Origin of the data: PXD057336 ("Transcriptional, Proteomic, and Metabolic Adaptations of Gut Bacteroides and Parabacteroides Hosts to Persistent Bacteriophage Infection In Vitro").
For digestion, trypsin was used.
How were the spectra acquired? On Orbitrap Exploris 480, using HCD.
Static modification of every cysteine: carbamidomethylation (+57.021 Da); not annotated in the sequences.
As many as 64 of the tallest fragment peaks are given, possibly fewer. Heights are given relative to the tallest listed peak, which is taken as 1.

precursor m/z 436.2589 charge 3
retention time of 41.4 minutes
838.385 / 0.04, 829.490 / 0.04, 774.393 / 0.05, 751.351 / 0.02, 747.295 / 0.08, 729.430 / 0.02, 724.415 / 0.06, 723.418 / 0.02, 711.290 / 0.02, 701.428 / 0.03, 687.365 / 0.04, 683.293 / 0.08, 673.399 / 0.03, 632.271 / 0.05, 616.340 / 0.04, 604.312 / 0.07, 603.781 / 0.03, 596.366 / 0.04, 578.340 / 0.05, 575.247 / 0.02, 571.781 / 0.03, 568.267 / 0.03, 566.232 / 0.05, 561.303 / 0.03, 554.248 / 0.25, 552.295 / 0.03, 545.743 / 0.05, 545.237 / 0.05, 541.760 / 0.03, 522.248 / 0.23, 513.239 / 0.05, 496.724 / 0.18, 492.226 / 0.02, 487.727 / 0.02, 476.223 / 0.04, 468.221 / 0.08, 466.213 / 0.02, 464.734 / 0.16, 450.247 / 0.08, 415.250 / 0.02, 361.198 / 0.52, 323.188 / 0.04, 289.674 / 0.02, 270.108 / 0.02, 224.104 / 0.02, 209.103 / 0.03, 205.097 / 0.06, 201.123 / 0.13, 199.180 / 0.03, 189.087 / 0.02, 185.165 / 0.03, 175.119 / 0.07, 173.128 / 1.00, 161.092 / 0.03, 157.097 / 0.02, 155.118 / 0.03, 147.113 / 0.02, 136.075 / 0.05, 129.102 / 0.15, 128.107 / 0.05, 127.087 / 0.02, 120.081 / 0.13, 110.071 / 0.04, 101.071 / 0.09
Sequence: RITGTSLKFQR 90%
PTMs: none
Formula: C57H99N19O16
Calculated mass: 1305.7517 Da
Matched intensity: 11%
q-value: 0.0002
Order taken from the database: R1-S6, F9-Q10
Peak assignments: Imm-Q 101.071, Imm-F 120.081, b2-NH3++ 127.087, y1 175.119, y4++ 289.674, y3 450.247, y4 578.340, b6 616.340, a7 701.428, b7 729.430